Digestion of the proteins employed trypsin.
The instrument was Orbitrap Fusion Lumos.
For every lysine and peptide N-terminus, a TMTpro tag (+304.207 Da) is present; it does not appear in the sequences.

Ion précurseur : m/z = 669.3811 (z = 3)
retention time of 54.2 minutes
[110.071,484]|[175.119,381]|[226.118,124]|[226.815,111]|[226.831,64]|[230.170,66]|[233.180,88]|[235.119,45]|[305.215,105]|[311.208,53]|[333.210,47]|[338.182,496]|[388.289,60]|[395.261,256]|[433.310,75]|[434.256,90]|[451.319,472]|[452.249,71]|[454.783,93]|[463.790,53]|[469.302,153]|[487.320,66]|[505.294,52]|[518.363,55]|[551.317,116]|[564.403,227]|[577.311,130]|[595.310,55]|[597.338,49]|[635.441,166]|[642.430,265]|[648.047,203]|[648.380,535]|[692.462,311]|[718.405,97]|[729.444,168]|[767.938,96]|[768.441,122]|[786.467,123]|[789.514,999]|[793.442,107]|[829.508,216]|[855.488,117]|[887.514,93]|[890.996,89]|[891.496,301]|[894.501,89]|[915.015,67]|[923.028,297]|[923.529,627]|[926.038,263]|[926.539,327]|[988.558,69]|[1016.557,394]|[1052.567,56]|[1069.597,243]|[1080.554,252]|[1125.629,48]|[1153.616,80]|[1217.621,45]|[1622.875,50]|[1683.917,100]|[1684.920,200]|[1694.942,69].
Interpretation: M[Oxidation]VLETGEHPGALK, 0.99
Molecular formula: C76[13C]14H150N18[15N]4O26S
Intensity explained: 43%
Cleavages seen: 9 of 12
Precursor neutral mass: 2005.121 Da
Ion assignments:
  110.07 H immonium
  226.12 internal-PGA
  305.22 cleaved tag
  395.26 y5^2
  433.31 y1-18
  451.32 y1
  452.25 b1
  463.79 y6^2
  487.32 b2-64
  551.32 b2
  564.40 y2
  635.44 y3
  648.05 precursor-64^3
  692.46 y4
  729.44 b4-64
  789.51 y5
  793.44 b4
  887.51 b6-64
  1016.56 b7-64
  1052.57 a7
  1080.55 b7
  1153.62 b8-64
  1217.62 b8